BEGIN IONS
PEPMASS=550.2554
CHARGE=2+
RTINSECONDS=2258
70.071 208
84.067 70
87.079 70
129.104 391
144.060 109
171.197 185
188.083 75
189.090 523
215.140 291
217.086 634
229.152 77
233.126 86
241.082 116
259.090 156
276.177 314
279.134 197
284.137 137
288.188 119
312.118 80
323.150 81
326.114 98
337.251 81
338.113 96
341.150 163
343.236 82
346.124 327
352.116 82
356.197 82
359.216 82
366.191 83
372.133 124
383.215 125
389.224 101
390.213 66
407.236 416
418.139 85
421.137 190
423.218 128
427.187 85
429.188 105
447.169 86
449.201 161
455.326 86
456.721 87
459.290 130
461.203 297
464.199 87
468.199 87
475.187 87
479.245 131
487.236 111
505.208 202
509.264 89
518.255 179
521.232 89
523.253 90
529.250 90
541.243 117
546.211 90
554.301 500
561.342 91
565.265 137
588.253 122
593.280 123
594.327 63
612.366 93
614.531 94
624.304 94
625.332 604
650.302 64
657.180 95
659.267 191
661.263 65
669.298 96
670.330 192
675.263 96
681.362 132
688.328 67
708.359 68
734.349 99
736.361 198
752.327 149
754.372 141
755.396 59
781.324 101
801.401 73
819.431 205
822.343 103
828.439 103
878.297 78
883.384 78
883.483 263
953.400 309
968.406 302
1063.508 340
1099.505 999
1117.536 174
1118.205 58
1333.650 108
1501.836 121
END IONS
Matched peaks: 279.134: y_2 +M[+15.9949]L; 407.236: y_3 +K; 554.301: y_4 +F; 625.332: y_5 +A; 754.372: y_6 +E; 217.086: b_2 +SE; 346.124: b_3 +E; 546.211: b_5 +EA; 968.406: b_8 +FKM[+15.9949]; 215.140: y_2-CH4SO; 343.236: y_3-CH4SO; 389.224: y_3-H2O; 390.213: y_3-NH3; 561.342: y_5-CH4SO; 736.361: y_6-H2O; 819.431: y_7-CH4SO; 675.263: b_6-H2O; 189.090: a_2; 518.255: parent-CH4SO^2; 541.243: parent-H2O^2; 1099.505: parent
Best candidate: SEEEAFKM[+15.9949]L (99%)
Modifications: oxidation on M8
Monoisotopic mass: 1098.4903 Da
Share of listed intensity explained: 39%
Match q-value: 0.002
Species: Homo sapiens
Measured neutral mass: 1098.496 Da
Stretches of unproven order: S1-E2

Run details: The sample was prepared from Homo sapiens. The study asks whether the peptide-editing chaperone tapasin focuses the MHC class I peptide repertoire toward high-affinity ligands. MHC class I peptides were eluted from 721.220 cells engineered to express tapasin and one of three closely related allomorphs: HLA-B*44:02 (tapasin dependent), HLA-B*44:05 (tapasin independent) or HLA-B*44:05 W147A (tapasin dependent). The peptides of each line were fractionated into pools and analysed by mass spectrometry. Recorded for this sample: strain: LCL 721.220; material: B-lymphoblast cell line; genotype: HLA-B*44:05 with tapasin; extract: MHC class I immunoaffinity purified peptides, acid eluted; fraction: 1. Enzyme field: none; sample not digested. Mass spectrometer used: TripleTOF 5600.